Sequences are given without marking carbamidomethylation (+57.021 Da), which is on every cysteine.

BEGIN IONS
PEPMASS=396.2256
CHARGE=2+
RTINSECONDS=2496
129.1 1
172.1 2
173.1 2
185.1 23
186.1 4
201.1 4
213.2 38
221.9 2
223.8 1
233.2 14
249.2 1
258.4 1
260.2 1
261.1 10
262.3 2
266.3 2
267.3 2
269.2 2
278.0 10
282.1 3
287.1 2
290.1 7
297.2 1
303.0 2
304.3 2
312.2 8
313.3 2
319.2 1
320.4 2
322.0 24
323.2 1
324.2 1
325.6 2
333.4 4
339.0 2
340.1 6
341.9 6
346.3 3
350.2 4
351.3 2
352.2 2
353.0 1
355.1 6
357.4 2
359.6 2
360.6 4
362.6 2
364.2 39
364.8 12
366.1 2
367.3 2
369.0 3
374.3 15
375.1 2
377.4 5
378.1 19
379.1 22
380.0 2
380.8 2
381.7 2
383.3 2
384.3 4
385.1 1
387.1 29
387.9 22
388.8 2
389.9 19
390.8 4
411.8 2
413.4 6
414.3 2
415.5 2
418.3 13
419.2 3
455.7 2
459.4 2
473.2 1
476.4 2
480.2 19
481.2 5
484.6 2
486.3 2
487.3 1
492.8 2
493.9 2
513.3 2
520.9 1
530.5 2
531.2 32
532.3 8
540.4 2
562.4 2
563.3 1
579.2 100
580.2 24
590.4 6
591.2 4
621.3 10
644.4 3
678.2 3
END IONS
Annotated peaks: 322.0 [y2], 379.1 [y3], 480.2 [y4], 579.2 [y5], 213.2 [b2], 312.2 [b3], 185.1 [a2], 387.1 [precursor-H2O^2], 380.0 [y3 iso1], 481.2 [y4 iso1], 580.2 [y5 iso1]
Peptide: LVVTGM(+15.99)R (0.50); LVVAM(+15.99)SR (0.45)
Neutral mass: 790.437 Da

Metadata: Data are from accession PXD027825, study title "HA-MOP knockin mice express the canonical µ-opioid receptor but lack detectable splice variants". The sample was prepared from Mus musculus. Sample conditions: material: brain HA immunoprecipitate, HA-MOP gel band; genotype: HA-MOP knock-in (HA-tagged Oprm1); treatment: morphine; dose: 30 mg/kg i.p; time: 30 min; extract: anti-HA immunoprecipitation, in-gel tryptic digest. The digesting enzyme was trypsin. Which instrument and fragmentation? LTQ Orbitrap Velos and CID. Fragment m/z values are accurate only to about 0.5.